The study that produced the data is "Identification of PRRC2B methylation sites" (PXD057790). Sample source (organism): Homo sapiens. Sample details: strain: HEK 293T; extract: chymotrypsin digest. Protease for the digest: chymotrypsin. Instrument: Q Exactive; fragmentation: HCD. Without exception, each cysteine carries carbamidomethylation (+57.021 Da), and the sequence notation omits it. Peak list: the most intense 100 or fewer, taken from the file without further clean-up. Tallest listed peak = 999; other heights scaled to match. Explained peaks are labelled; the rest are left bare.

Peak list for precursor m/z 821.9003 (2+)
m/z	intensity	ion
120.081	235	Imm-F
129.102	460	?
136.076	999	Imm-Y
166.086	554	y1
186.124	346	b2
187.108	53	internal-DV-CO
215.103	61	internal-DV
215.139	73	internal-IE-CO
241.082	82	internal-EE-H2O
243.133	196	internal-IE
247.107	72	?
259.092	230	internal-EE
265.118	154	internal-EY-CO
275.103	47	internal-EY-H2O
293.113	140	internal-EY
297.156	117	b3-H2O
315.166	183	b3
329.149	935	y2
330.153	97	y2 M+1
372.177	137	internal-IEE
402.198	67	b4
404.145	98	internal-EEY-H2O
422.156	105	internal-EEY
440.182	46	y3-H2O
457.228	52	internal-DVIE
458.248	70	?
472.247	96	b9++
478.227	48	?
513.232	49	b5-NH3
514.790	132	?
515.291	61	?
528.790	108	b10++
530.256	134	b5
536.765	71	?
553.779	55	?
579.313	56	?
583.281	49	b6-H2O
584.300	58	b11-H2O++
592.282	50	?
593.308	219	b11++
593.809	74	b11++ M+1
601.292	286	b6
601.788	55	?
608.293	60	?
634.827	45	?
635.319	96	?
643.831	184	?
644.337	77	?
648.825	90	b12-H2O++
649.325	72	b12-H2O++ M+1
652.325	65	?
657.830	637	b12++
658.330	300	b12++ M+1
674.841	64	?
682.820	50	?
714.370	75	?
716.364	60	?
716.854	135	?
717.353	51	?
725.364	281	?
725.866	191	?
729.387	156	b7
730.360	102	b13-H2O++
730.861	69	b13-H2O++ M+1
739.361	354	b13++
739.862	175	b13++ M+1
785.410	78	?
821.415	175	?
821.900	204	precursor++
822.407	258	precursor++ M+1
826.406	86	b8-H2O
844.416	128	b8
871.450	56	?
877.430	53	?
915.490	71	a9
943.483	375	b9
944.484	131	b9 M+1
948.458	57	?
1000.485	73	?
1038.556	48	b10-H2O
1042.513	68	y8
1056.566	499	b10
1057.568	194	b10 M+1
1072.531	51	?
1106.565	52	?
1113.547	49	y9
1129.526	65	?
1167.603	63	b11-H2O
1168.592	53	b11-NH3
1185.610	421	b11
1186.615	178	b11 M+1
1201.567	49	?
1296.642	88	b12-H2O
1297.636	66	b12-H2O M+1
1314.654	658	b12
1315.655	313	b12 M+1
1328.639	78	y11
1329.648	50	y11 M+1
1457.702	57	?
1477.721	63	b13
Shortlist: {"GKESQAKDVIEEYF": "99%"}
PTMs: none; Chemical formula: C73H111N17O26; Calculated monoisotopic mass: 1641.7886 Da; Share of listed intensity explained: 79%; Backbone bonds with an ion: 12 of 13; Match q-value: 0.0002; Neutral mass: 1641.786 Da